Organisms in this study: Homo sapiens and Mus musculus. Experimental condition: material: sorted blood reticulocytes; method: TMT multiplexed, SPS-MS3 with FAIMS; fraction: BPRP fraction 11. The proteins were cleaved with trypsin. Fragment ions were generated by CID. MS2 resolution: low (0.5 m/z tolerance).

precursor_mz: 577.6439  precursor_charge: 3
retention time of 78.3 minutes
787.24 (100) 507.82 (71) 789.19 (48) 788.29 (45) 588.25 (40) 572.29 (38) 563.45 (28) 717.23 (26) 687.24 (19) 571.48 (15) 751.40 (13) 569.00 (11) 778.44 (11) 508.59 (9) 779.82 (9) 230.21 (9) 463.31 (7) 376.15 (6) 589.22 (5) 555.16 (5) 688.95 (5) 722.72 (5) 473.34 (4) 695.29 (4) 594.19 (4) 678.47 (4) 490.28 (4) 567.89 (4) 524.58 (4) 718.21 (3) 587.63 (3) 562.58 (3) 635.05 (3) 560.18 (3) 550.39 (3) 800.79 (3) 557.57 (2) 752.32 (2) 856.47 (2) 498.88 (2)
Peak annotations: none
Best candidate: no confident match